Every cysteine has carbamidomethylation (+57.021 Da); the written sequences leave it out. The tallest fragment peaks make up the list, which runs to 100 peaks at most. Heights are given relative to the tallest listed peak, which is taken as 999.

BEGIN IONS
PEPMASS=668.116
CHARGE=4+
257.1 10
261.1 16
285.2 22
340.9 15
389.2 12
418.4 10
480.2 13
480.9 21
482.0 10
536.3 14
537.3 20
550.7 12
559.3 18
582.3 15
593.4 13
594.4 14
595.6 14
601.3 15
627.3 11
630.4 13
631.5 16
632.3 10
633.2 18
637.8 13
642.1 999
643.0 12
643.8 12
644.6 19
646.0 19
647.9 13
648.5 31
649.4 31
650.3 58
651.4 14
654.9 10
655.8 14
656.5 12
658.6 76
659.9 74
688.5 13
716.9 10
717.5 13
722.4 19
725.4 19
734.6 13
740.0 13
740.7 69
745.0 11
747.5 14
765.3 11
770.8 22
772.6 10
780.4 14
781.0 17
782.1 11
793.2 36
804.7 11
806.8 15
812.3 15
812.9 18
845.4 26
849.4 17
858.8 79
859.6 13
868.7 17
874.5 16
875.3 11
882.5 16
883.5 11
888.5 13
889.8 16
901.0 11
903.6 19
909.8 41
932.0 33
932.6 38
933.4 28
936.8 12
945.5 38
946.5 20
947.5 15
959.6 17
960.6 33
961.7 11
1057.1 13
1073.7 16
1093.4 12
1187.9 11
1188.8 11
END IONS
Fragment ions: no ion series assigned
Proposed peptide: unknown
Measured neutral mass: 2668.435 Da

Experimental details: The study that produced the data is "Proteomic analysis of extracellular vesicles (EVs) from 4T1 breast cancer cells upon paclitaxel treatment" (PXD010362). Taxon: Mus musculus. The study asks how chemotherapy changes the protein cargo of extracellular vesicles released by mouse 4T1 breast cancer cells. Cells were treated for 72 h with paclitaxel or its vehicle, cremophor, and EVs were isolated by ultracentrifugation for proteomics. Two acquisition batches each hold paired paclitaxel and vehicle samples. Sample conditions: strain: 4T1; material: extracellular vesicles; treatment: paclitaxel; time: 72 h; medium: EV-depleted medium with 5% FBS. Acquired on LTQ Orbitrap Elite. Fragment tolerance: 0.5 m/z.